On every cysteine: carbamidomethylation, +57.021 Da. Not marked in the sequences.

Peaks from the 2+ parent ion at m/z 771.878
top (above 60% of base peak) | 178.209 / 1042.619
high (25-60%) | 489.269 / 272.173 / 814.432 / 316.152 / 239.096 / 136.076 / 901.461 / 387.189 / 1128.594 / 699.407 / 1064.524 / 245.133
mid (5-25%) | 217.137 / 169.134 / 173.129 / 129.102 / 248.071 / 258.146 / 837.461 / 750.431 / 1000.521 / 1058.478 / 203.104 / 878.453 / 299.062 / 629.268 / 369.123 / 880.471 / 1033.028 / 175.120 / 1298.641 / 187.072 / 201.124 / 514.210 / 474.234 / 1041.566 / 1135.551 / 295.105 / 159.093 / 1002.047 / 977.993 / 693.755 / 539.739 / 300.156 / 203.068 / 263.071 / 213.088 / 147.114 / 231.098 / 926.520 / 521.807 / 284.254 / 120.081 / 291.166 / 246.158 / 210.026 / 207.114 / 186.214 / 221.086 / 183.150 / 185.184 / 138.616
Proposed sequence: LMYAYSPLNAM[Oxidation]PR
Estimated probability: 95%
Mods: oxidation on M11
Elemental formula: C69H107N17O19S2
Matched intensity: 22%
Termini: one end was not made by the enzyme
Peak annotations:
y2 272.173
y7 814.432
immonium Y 136.076
y8 901.461
y9 1064.524
b2 245.133
a2 217.137
y8-CH4SO 837.461
y7-CH4SO 750.431
y9-CH4SO 1000.521
y1 175.120

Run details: The specimen is from Homo sapiens. Conditions of this sample: material: cells; genotype: overexpression of Flag-tagged SETD5 and OGT; treatment: Thiamet-G (OGA inhibitor); extract: anti-FLAG immunoprecipitation, SETD5 gel band in-gel tryptic digest. Protein digestion was performed with trypsin. Spectra from Orbitrap Fusion Lumos, fragmentation method HCD.